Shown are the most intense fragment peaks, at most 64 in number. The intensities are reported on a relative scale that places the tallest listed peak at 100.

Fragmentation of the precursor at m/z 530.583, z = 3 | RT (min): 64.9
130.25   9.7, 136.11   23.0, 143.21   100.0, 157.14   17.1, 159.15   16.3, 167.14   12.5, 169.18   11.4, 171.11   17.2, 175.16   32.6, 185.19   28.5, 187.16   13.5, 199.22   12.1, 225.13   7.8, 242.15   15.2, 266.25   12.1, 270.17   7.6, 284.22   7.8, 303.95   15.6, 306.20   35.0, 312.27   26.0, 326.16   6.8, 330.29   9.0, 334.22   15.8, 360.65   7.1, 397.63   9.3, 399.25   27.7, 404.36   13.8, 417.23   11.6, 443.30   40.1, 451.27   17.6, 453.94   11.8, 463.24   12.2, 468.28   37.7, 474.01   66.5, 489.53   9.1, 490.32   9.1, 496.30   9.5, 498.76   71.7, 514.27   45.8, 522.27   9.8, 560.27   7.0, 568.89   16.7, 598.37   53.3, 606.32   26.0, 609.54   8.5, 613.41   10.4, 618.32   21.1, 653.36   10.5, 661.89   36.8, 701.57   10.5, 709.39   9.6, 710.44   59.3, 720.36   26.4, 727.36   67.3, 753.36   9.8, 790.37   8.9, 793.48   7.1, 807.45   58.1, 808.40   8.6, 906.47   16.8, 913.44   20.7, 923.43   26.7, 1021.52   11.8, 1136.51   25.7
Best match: GIPSVDDVSNYMHR - high
Mods: none; Calculated mass: 1588.7304 Da; Matched intensity: 46%; Bond coverage: 12 of 13; From protein: Putative HD domain protein (SPN3US_0251, G5DEZ4); Location: 133-146; Protein's organism: Salmonella phage; Observed mass: 1588.727 Da
Labelled peaks: 175.16: y(1); 312.27: y(2); 443.30: y(3); 606.32: y(4); 720.36: y(5); 360.65: y(5)^2; 807.45: y(6); 404.36: y(6)^2; 906.47: y(7); 453.94: y(7)^2; 1021.52: y(8); 1136.51: y(9); 568.89: y(9)^2; 618.32: y(10)^2; 661.89: y(11)^2; 710.44: y(12)^2; 474.01: y(12)^3; 171.11: b(2); 790.37: y(6)-NH3; 143.21: a(2); 136.11: imm Y; 808.40: y(6) isotope

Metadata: The sample was obtained from Salmonella phage SPN3US. Sample conditions: material: cells; medium: M9CA medium with glucose. The digestion used trypsin. The mass spectrometer used for acquisition was Orbitrap Fusion Lumos. Fragments were measured at unit resolution, so match them within 0.5 m/z.